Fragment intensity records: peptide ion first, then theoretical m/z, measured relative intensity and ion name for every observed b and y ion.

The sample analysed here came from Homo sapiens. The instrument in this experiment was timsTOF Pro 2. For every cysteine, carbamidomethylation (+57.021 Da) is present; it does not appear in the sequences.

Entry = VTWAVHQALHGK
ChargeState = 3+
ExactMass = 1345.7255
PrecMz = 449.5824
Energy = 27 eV
341.193; 884 [y3]
395.720; 618 [y7²⁺]
445.254; 999 [y8²⁺]
480.772; 369 [y9²⁺]
653.373; 618 [y6]
694.367; 539 [b6]
889.500; 309 [y8]
960.537; 339 [y9]
//

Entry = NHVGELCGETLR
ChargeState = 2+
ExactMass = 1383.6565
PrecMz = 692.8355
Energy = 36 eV
252.109; 999 [b2]
351.178; 459 [b3]
389.251; 357 [y3]
518.293; 293 [y4]
537.242; 544 [b5]
650.326; 357 [b6]
735.345; 701 [y6]
848.429; 94 [y7]
977.472; 200 [y8]
996.420; 238 [b9]
1034.494; 451 [y9]
1133.562; 561 [y10]
//

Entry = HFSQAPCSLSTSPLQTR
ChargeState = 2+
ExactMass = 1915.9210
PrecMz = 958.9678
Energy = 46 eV
285.135; 363 [b2]
571.262; 999 [b5]
614.362; 685 [y5]
701.394; 454 [y6]
889.474; 154 [y8]
1089.590; 552 [y10]
1346.673; 70 [y12]
1632.801; 314 [y15]
//

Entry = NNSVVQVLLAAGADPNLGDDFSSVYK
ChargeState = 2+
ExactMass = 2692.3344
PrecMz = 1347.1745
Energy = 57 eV
310.176; 381 [y2]
409.245; 594 [y3]
415.194; 297 [b4]
514.262; 104 [b5]
583.309; 425 [y5]
642.321; 880 [b6]
730.377; 134 [y6]
741.389; 341 [b7]
845.404; 420 [y7]
854.473; 999 [b8]
960.431; 282 [y8]
967.557; 455 [b9]
1017.452; 99 [y9]
1038.594; 242 [b10]
1109.631; 638 [b11]
1341.632; 218 [y12]
1456.659; 331 [y13]
//

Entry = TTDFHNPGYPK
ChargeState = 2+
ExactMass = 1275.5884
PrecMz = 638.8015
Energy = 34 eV
318.130; 648 [b3]
407.229; 496 [y3]
561.303; 840 [y5]
602.257; 377 [b5]
675.346; 139 [y6]
716.300; 999 [b6]
812.405; 780 [y7]
813.353; 761 [b7]
870.374; 344 [b8]
959.473; 648 [y8]
1033.437; 979 [b9]
//

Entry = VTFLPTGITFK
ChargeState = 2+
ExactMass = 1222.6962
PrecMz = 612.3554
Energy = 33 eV
201.123; 359 [b2]
348.192; 422 [b3]
395.229; 859 [y3]
461.276; 199 [b4]
508.313; 281 [y4]
565.334; 417 [y5]
666.382; 524 [y6]
763.435; 999 [y7]
876.519; 49 [y8]
1023.587; 412 [y9]
1124.635; 407 [y10]
//